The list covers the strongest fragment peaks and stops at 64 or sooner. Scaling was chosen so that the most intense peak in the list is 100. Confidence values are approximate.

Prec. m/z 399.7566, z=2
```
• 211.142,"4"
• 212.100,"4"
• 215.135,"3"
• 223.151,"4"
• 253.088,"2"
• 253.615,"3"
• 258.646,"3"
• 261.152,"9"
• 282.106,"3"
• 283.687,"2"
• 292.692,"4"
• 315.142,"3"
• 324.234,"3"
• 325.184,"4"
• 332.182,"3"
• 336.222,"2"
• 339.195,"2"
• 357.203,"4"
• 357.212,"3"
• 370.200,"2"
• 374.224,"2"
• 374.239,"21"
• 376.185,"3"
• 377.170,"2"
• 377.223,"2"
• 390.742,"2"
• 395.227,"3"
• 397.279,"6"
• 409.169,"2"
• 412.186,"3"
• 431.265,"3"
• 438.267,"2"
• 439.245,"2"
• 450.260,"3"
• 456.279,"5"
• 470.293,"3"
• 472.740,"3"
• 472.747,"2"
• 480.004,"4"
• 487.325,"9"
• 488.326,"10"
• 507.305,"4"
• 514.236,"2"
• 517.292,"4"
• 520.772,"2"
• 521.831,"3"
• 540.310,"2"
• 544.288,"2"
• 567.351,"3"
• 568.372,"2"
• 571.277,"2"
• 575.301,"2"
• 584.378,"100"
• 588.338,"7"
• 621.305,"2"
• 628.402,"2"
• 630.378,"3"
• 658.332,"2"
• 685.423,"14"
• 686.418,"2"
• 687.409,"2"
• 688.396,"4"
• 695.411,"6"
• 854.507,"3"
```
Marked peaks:
* 261.152 = y2
* 374.239 = y3
* 487.325 = y4
* 584.378 = y5
* 292.692 = y5++
* 685.423 = y6
* 215.135 = b2
* 357.212 = y3-NH3
* 470.293 = y4-NH3
* 567.351 = y5-NH3
* 211.142 = int(PI)
Best hit: ITPILNK (98%)
Molecular formula: C37H67N9O10
Error: -3.1 ppm
Bond coverage: 5 of 6
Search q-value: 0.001
Protein's organism: Candidatus Lokiarchaeum
Precursor neutral mass: 797.499 Da

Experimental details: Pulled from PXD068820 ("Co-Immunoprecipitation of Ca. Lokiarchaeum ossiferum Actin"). Organism(s): Candidatus Lokiarchaeum ossiferum. Conditions of this sample: material: formaldehyde-crosslinked cell lysate; treatment: IgG beads (control); extract: immunoprecipitation, on-bead digest. The digestion used trypsin. Analysis was carried out on timsTOF HT.